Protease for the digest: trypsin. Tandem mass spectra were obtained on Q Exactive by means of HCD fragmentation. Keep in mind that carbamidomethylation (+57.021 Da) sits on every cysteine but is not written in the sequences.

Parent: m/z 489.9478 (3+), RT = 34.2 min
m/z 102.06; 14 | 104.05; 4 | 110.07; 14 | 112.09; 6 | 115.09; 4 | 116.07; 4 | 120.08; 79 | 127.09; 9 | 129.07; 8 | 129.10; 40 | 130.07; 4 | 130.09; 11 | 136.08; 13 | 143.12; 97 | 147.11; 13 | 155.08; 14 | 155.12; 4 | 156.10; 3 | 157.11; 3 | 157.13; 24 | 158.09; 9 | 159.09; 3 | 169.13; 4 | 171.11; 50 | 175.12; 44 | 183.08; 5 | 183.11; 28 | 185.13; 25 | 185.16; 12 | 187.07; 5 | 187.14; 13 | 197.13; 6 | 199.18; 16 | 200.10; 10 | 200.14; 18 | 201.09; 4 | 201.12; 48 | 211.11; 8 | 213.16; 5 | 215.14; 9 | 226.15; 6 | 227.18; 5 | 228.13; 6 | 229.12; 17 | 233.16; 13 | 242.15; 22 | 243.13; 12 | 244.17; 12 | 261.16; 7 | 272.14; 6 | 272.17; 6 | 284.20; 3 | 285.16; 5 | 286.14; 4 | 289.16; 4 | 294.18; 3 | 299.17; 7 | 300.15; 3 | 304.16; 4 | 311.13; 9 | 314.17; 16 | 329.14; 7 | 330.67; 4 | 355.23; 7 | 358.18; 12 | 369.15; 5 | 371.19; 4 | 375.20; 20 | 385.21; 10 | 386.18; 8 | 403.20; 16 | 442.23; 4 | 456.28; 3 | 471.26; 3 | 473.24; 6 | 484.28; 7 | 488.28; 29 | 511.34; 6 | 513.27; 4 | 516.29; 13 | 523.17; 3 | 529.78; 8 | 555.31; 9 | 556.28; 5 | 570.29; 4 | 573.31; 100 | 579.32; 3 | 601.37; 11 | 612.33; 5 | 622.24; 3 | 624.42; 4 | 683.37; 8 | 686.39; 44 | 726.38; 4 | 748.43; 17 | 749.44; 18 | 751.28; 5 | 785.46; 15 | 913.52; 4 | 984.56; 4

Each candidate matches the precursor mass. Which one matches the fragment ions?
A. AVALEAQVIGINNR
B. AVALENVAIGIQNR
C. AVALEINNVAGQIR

Which one? A, AVALEAQVIGINNR. Number of matched b and y ions: 15 for A, 7 for B and 6 for C.

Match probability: 0.99
Ions assigned: y(1) (175.12) | y(2) (289.16) | y(3) (403.20) | y(4) (516.29) | y(5) (573.31) | y(6) (686.39) | y(7) (785.46) | y(8) (913.52) | y(9) (984.56) | b(2) (171.11) | b(3) (242.15) | b(4) (355.23) | b(5) (484.28) | b(6) (555.31) | b(7) (683.37) | y(1)-18 (157.11) | y(1)-17 (158.09) | y(2)-17 (272.14) | y(3)-17 (386.18) | y(5)-17 (556.28) | a(2) (143.12) | a(5) (456.28) | internal VAL (284.20) | internal GIN (285.16) | internal AQV (299.17) | internal EAQ-18 (311.13) | internal ALE (314.17) | internal EAQ (329.14) | internal ALEA (385.21) | internal LEAQ (442.23) | imm E (102.06) | imm R-17 (112.09)